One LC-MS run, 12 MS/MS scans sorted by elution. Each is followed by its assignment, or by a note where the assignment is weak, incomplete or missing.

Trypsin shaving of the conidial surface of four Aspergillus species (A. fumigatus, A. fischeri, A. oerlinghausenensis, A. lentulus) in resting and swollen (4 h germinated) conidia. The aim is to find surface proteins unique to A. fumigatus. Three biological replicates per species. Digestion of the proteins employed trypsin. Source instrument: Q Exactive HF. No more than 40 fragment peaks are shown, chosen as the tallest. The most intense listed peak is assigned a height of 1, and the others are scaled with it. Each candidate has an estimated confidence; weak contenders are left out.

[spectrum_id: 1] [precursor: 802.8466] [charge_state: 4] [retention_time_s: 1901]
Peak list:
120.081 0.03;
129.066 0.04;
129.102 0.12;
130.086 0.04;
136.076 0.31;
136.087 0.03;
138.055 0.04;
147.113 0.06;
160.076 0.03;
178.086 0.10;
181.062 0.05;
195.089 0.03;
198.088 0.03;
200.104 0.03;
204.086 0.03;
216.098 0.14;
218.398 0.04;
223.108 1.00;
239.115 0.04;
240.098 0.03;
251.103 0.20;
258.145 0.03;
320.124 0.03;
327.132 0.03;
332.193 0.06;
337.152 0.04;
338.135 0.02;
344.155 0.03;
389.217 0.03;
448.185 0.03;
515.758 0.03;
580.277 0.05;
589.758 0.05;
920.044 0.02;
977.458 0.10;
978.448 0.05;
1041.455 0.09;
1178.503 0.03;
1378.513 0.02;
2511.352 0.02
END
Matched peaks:
147.113  y1 +K
332.193  y3 +GQ
580.277  y5 +TM(ox)
1041.455  y10
1178.503  y11 +H
589.758  y11²⁺
251.103  b2 +SY
338.135  b3 +S
129.102  y1-H2O
130.086  y1-NH3
258.145  y2-NH3
977.458  y10-CH4SO
320.124  b3-H2O
448.185  b4-H2O
223.108  a2
195.089  HG internal
198.088  SQ-H2O internal
200.104  QA internal
216.098  SQ internal
239.115  TH internal
344.155  SQQ internal
136.076  imm Y
Peptide: SYSQQAYDSVRGETDNQTHGSSTETM(ox)GQK (90%)
Backbone bonds with an ion: 7 of 28

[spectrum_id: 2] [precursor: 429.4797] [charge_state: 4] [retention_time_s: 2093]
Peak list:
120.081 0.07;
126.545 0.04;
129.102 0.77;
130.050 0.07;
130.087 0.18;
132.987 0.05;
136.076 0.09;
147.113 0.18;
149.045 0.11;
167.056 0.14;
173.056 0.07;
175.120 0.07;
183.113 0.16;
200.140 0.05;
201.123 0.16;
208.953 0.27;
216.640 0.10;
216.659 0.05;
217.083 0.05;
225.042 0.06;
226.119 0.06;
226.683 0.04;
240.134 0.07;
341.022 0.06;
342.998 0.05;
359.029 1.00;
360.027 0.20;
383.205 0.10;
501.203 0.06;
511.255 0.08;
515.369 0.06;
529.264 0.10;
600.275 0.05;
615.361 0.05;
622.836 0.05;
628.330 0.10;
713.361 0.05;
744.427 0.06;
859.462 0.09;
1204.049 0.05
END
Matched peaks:
147.113  y1 +K
515.369  y4 +RIV
744.427  y6 +ND
859.462  y7 +D
173.056  b2 +DG
529.264  b5 +VKE
628.330  b6 +V
129.102  y1-H2O
130.087  y1-NH3
511.255  b5-H2O
Peptide: DGVKEVEVDNDRIVK (99%)
Backbone bonds with an ion: 7 of 14

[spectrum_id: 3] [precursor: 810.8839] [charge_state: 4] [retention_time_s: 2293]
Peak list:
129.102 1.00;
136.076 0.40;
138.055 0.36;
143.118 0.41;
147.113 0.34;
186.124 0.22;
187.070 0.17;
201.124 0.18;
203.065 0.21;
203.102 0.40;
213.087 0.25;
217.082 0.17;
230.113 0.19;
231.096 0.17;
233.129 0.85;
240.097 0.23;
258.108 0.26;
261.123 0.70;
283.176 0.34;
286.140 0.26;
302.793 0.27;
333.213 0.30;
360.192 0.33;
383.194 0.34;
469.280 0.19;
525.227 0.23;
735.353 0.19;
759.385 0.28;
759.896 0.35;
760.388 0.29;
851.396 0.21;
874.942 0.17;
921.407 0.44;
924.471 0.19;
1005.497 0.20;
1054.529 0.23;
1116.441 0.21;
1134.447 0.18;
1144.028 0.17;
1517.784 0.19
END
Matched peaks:
147.113  y1 +K
333.213  y3 +SV
735.353  y7
921.407  y9 +GE
1517.784  y15
759.385  y15²⁺
1005.497  y19²⁺
258.108  b2 +QE
1134.447  b11
129.102  y1-H2O
240.097  b2-H2O
525.227  b5-H2O
1116.441  b11-H2O
230.113  a2
283.176  PGK internal
286.140  GLD internal
360.192  PYV internal
136.076  imm Y
Peptide: QEGLDSSDTSNPYVTEPGKSVKGEGETDSVK (90%)
Backbone bonds with an ion: 8 of 30

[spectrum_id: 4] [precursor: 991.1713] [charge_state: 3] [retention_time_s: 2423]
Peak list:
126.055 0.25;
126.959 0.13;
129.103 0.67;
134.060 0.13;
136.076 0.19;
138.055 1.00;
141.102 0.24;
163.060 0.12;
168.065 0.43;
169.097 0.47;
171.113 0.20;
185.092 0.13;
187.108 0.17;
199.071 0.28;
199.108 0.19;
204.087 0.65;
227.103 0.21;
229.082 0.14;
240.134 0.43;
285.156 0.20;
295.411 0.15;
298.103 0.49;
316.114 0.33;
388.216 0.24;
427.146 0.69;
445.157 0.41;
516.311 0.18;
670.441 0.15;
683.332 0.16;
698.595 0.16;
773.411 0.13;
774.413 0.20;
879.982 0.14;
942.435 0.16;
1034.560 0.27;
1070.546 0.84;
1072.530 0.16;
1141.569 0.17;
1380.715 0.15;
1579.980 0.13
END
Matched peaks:
388.216  y4
516.311  y5 +K
773.411  y8 +GAE
1070.546  y11 +PAE
1141.569  y12 +A
1380.715  y15 +PAA
229.082  b2 +(ac)-AD
316.114  b3 +S
445.157  b4 +E
129.103  y1-H2O
298.103  b3-H2O
427.146  b4-H2O
240.134  PAA internal
Peptide: (ac)-ADSELPVRPKPEETPAAAPAEGAEKGPSK (90%)
Backbone bonds with an ion: 9 of 28

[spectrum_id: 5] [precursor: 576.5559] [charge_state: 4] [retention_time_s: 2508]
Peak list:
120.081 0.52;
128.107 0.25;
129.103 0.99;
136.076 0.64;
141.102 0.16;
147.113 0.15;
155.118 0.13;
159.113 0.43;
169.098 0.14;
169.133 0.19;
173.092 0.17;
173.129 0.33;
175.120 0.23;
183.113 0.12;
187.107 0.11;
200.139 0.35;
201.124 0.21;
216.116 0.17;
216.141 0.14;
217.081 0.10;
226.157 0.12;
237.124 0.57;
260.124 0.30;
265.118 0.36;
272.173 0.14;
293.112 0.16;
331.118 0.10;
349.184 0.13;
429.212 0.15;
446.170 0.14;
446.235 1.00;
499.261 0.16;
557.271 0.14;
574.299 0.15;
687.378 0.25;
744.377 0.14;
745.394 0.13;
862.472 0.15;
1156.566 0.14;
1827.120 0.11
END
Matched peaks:
175.120  y1 +R
349.184  y3 +SS
446.235  y4 +P
574.299  y5 +Q
687.378  y6 +L
862.472  y15²⁺
201.124  b2 +VT
429.212  y4-NH3
557.271  y5-NH3
183.113  b2-H2O
173.129  a2
136.076  imm Y
Peptide: VTYESPKELRGQEVLQPSSR (90%)
Backbone bonds with an ion: 7 of 19

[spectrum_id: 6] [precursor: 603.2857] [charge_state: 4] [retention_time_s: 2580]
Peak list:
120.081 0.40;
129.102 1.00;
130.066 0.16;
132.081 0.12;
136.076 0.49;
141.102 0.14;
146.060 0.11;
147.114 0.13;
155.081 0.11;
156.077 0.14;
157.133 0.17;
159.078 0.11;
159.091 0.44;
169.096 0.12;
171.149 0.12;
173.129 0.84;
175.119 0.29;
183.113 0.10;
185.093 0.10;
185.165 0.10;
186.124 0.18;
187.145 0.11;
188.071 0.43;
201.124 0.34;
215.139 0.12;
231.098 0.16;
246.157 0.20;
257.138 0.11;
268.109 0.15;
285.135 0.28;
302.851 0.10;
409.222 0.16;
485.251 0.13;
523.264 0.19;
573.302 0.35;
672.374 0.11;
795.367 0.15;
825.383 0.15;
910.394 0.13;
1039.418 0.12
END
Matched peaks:
175.119  y1 +R
246.157  y2 +A
409.222  y3 +Y
523.264  y4 +N
795.367  y7 +ASN
910.394  y8 +D
201.124  b2 +SL
485.251  b4 +FH
825.383  b7 +PEN
183.113  b2-H2O
173.129  a2
159.078  TG internal
186.124  GK internal
187.145  IT-CO internal
215.139  IT internal
257.138  FH-CO internal
285.135  FH internal
120.081  imm F
136.076  imm Y
Peptide: SLFHPENM(ox)ITGKEDASNNYAR (90%)
Backbone bonds with an ion: 9 of 20

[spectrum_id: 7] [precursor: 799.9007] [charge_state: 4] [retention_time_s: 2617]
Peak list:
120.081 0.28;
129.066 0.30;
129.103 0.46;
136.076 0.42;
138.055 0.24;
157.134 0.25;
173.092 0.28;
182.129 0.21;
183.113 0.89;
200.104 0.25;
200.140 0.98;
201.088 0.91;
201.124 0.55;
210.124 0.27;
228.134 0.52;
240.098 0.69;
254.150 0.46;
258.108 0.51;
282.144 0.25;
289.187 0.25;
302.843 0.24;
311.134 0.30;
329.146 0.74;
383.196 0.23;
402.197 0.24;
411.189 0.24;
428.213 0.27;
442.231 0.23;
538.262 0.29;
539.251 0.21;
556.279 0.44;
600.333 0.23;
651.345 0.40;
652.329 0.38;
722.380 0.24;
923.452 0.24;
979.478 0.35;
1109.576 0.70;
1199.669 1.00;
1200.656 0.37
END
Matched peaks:
1109.576  y10
228.134  b2 +QV
428.213  b4 +AE
556.279  b5 +Q
129.103  y1-H2O
402.197  y4-NH3
210.124  b2-H2O
282.144  b3-NH3
411.189  b4-NH3
538.262  b5-H2O
539.251  b5-NH3
651.345  b6-H2O
652.329  b6-NH3
722.380  b7-H2O
979.478  b9-H2O
200.140  a2
311.134  AEQ-H2O internal
329.146  AEQ internal
442.231  AEQL internal
Peptide: QVAEQLAEQVQQAQQAEHAPKQEAHQGSK (60%) / something else (40%)

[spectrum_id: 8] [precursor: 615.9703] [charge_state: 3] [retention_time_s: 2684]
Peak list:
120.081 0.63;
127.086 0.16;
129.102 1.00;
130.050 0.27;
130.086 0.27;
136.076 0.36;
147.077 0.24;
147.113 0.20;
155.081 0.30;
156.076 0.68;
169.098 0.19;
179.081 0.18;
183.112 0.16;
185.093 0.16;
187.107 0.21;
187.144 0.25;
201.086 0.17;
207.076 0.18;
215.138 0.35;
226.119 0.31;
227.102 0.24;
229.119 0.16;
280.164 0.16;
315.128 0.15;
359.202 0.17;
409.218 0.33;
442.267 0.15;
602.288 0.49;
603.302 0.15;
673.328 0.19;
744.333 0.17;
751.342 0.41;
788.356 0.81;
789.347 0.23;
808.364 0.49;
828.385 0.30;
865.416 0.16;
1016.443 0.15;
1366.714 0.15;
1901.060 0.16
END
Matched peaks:
359.202  b3 +TTR
602.288  b5 +QD
673.328  b6 +A
788.356  b7 +D
751.342  b13²⁺
808.364  b14²⁺ +N
185.093  b2-H2O
315.128  QDA internal
Peptide: TTRQDADVEREAENLV (90%)
Backbone bonds with an ion: 6 of 15

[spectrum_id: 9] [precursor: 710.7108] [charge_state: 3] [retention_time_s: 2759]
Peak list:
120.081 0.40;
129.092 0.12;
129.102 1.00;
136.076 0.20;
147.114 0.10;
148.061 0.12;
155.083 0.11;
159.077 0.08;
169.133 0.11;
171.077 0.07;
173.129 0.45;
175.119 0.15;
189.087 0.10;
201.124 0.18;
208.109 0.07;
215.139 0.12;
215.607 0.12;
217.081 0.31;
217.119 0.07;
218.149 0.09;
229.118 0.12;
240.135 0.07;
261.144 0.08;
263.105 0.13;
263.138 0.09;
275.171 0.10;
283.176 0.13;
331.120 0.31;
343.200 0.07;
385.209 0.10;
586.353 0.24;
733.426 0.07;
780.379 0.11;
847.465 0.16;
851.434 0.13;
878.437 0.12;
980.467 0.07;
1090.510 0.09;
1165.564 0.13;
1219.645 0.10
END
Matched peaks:
175.119  y1 +R
780.379  y6
851.434  y7 +A
980.467  y8 +E
1165.564  y10 +GQ
343.200  b3 +VKD
878.437  b16²⁺
1090.510  y9-H2O
120.081  imm F
Peptide: VKDLIPGKNGQEAEEFTVR (90%)
Backbone bonds with an ion: 7 of 18

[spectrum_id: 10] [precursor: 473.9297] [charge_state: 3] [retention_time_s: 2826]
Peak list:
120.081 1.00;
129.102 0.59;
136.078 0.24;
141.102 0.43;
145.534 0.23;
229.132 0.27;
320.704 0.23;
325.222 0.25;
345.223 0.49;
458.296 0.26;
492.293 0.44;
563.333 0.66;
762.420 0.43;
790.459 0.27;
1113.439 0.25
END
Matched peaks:
345.223  y3 +VAR
492.293  y4 +F
563.333  y5 +A
790.459  y8 +AGV
229.132  y2-NH3
141.102  a2
120.081  imm F
Peptide: APAFKDAGVAFVAR (90%)
Backbone bonds with an ion: 4 of 13

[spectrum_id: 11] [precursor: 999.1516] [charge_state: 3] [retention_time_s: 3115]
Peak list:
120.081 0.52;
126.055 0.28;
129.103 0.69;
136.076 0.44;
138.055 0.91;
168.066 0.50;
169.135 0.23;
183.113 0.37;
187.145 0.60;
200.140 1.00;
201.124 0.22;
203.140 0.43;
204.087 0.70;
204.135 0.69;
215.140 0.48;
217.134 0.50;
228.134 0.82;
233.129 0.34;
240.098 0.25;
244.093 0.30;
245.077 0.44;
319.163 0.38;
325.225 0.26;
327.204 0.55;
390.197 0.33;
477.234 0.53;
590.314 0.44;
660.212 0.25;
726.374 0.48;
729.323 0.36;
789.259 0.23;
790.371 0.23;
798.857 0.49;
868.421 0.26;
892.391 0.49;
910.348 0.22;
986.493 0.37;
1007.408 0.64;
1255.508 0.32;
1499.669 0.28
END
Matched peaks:
204.135  y2 +GK
319.163  y3 +D
390.197  y4 +A
477.234  y5 +S
590.314  y6 +L
868.421  y8 +YD
1499.669  y15
798.857  y16²⁺ +P
228.134  b2 +NL
327.204  b3 +V
129.103  y1-H2O
200.140  a2
244.093  ADG internal
325.225  PVK internal
120.081  imm F
136.076  imm Y
Peptide: NLVSPVKNAESPYPPFGGASDYDLSADGK (90%)
Backbone bonds with an ion: 10 of 28

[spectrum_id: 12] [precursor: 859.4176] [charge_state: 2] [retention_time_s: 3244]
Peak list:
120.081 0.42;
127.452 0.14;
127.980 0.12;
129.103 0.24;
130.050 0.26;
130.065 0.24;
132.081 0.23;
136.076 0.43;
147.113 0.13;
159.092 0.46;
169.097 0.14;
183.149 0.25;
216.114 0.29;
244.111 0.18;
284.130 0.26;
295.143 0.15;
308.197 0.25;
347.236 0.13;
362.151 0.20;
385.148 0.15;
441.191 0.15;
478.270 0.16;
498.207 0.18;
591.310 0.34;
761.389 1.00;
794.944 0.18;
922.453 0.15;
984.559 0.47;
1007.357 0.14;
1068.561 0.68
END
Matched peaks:
147.113  y1 +K
347.236  y3 +TV
478.270  y4 +M
761.389  y7 +PAD
1068.561  y10 +PPI
244.111  b2 +GW
129.103  y1-H2O
216.114  a2
169.097  PA internal
308.197  PPI internal
136.076  imm Y
159.092  imm W
Peptide: GWGGEYPPIPADMTVK (90%)
Backbone bonds with an ion: 6 of 15